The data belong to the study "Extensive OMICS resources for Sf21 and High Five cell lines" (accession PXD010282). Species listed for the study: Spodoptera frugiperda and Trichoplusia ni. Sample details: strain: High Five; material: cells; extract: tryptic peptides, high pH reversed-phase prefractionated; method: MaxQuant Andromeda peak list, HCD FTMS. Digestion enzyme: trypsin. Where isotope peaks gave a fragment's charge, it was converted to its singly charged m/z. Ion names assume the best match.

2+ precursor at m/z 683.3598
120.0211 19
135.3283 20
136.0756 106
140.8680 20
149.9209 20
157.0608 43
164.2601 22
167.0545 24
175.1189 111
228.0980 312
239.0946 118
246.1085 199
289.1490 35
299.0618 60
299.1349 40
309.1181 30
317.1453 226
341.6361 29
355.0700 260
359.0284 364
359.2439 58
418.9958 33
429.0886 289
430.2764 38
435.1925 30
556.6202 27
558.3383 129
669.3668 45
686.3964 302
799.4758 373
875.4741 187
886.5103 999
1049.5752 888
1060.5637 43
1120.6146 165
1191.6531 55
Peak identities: y_1 +R 175.1189 | y_3 +AL 359.2439 | y_4 +A 430.2764 | y_5 +Q 558.3383 | y_6 +Q 686.3964 | y_7 +L 799.4758 | y_8 +S 886.5103 | y_9 +Y 1049.5752 | y_10 +A 1120.6146 | y_11 +A 1191.6531 | b_3 +SSA 246.1085 | b_4 +A 317.1453 | y_6-NH3 669.3668 | b_2-H2O 157.0608 | b_3-H2O 228.0980 | b_4-H2O 299.1349 | a_4 289.1490 | imm Y 136.0756
Proposed peptides:
1. SSAAYSLQQAALR | 99%
Molecular formula: C58H96N18O20
Bonds covered: 10 of 12
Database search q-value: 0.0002
Protein: TELO2-interacting protein 1 homolog isoform X1 (LOC113496337, A0A7E5VSI8)
Location: 978-990
Organism: Trichoplusia ni
Neutral mass: 1364.705 Da
Residues the ladder does not order: A11-L12